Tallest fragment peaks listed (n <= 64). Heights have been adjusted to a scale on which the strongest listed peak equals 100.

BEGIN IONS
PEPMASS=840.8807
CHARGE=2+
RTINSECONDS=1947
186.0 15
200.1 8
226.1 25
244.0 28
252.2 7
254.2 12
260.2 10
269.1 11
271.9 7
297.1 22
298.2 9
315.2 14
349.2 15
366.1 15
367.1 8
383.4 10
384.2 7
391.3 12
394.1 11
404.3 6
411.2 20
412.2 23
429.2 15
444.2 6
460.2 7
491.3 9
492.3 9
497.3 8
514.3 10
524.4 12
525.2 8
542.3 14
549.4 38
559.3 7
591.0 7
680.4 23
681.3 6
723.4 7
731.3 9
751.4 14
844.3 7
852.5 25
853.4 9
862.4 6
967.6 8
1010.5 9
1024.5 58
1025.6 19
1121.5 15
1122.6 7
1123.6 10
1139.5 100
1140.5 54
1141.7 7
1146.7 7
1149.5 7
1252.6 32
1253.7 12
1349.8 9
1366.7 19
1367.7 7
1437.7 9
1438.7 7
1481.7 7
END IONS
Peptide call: ENANIDGDTAMGTMLK, almost certain, 99%
Formula: C67H113N19O27S2
Theoretical neutral mass: 1679.7495 Da
Error: -1.6 ppm
Explained intensity: 70%
Bonds covered: 13 of 15
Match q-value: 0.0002
Precursor neutral mass: 1679.747 Da
Peaks accounted for: b2-H2O at 226.1 | b2 at 244.0 | y2 at 260.2 | b3-H2O at 297.1 | b3 at 315.2 | y3 at 391.3 | b4-H2O at 411.2 | b4-NH3 at 412.2 | b4 at 429.2 | y4 at 492.3 | a5 at 514.3 | b5-H2O at 524.4 | b5 at 542.3 | y5 at 549.4 | y6 at 680.4 | y6 isotope at 681.3 | y7 at 751.4 | y8 at 852.5 | y8 isotope at 853.4 | y9 at 967.6 | y10 at 1024.5 | y10 isotope at 1025.6 | y11-H2O at 1121.5 | y11 at 1139.5 | y11 isotope at 1140.5 | y12 at 1252.6 | y12 isotope at 1253.7 | y13 at 1366.7 | y13 isotope at 1367.7 | y14 at 1437.7 | y14 isotope at 1438.7

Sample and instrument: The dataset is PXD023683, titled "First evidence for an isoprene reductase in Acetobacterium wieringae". An anaerobic enrichment culture dominated by Acetobacterium wieringae (with a minor Comamonas sp.) was grown on H2/bicarbonate with or without isoprene to find proteins involved in isoprene reduction to methylbutene. Label-free comparative metaproteomics of replicate cultures from both conditions was combined with metagenome-assembled genomes. Recorded for this sample: organism: enrichment culture (Acetobacterium wieringae and Comamonas sp.); material: cells; medium: H2/bicarbonate minimal medium; treatment: no isoprene; time: 10 days. For digestion, trypsin was used. Acquisition details: instrument Orbitrap Fusion Lumos, fragmentation HCD. Low-resolution MS/MS; allow 0.5 m/z on fragment masses.